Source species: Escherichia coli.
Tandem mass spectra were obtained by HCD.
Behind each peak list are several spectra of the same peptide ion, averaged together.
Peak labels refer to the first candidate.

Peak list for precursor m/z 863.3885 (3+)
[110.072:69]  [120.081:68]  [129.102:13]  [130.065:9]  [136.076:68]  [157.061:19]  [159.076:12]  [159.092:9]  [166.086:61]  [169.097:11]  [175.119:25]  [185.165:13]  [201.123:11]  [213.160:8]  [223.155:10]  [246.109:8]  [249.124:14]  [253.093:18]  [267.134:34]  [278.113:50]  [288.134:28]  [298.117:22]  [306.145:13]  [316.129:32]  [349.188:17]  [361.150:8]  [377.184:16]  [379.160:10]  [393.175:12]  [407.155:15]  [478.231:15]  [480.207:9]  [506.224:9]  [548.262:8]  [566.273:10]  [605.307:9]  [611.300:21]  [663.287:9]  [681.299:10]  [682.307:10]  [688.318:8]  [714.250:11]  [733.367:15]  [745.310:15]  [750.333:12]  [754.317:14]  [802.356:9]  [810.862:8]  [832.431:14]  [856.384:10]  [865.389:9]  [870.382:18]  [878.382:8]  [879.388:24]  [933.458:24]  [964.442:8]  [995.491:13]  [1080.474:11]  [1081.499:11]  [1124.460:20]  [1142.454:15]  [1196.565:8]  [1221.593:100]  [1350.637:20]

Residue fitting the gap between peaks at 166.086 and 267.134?
The distance between the peaks is 101.048, which fits the residue mass of threonine (T), 101.048.

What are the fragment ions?
166.086 [y1], 267.134 [y2], 1196.565 [y11], 1080.474 [y19^2], 316.129 [b2], 566.273 [b4], 681.299 [b5], 1142.454 [b9], 754.317 [b12^2], 810.862 [b13^2], 879.388 [b14^2], 964.442 [b16^2], 249.124 [y2-H2O], 306.145 [y3-H2O], 393.175 [y4-H2O], 480.207 [y5-H2O], 298.117 [b2-H2O], 548.262 [b4-H2O], 663.287 [b5-H2O], 878.382 [b7-H2O], 745.310 [b12-H2O^2], 870.382 [b14-H2O^2], 288.134 [a2], 159.076 [int. GT], 246.109 [int. SGT], 253.093 [int. HD], 110.072 [immonium H], 120.081 [immonium F], 136.076 [immonium Y], 159.092 [immonium W]

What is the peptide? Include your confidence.
EWLHDSQMDLHDIHIGYSSGTF
Confidence: high, 99%
Lower-ranked matches: none in contention